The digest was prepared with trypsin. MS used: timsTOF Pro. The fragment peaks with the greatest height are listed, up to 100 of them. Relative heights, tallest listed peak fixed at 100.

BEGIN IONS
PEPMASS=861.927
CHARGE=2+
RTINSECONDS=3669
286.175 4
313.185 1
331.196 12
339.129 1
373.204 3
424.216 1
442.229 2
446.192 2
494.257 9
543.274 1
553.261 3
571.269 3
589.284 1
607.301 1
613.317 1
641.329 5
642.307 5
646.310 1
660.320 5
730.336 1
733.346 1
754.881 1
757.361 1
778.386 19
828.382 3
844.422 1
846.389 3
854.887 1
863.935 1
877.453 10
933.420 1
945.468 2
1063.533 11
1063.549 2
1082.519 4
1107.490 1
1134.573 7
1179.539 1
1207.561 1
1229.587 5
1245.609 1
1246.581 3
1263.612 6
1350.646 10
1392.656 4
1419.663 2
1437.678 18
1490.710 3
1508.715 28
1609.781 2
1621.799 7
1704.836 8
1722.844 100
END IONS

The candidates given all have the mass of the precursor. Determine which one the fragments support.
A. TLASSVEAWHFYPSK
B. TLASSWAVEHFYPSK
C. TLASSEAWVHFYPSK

C; TLASSEAWVHFYPSK.

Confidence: confident
Peaks accounted for:
| m/z | ion |
|---|---|
| 286.175 | b3 |
| 313.185 | y3-H2O |
| 331.196 | y3 |
| 373.204 | b4 |
| 442.229 | b5-H2O |
| 494.257 | y4 |
| 571.269 | b6-H2O |
| 589.284 | b6 |
| 641.329 | y5 |
| 642.307 | b7-H2O |
| 660.320 | b7 |
| 778.386 | y6 |
| 828.382 | b8-H2O |
| 846.389 | b8 |
| 877.453 | y7 |
| 945.468 | b9 |
| 1063.533 | y8 |
| 1082.519 | b10 |
| 1134.573 | y9 |
| 1229.587 | b11 |
| 1245.609 | y10-H2O |
| 1246.581 | y10-NH3 |
| 1263.612 | y10 |
| 1350.646 | y11 |
| 1392.656 | b12 |
| 1419.663 | y12-H2O |
| 1437.678 | y12 |
| 1490.710 | y13-H2O |
| 1508.715 | y13 |
| 1621.799 | y14 |
| 1722.844 | prec |